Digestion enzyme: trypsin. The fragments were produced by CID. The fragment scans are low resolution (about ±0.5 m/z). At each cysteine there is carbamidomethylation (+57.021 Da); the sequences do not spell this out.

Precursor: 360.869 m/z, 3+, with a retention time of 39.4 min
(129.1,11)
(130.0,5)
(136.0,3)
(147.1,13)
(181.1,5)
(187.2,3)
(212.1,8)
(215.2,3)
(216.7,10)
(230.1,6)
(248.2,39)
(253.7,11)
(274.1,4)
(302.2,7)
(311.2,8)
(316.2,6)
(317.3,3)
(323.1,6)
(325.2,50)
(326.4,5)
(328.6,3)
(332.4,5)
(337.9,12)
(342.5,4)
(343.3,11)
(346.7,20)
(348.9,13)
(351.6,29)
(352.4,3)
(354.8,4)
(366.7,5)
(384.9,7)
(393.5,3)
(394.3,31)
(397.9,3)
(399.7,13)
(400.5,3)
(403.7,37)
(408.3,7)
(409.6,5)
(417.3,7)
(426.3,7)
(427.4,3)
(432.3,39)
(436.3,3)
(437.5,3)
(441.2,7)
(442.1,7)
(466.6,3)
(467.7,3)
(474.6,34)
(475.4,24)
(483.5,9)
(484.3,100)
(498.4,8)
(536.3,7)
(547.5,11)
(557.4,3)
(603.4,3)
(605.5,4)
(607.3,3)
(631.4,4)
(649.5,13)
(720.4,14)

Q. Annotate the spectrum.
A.
y1: 147.1
y2: 248.2
y4: 432.3
y4++: 216.7
y5: 547.5
y8++: 484.3
b5: 649.5
b5++: 325.2
b6: 720.4
y1-H2O: 129.1
y6-H2O++: 346.7
b6-H2O++: 351.6
a3 or y3-H2O: 343.3
Y immonium: 136.0

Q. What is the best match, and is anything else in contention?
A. IKEYDALTK
Probability: 99%
Alternatives: none in contention

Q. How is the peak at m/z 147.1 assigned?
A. Ion: y1. m/z: 147.1. Corresponds to the last residue (K), charge 1+.

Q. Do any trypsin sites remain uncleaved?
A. The count is 1, after K2.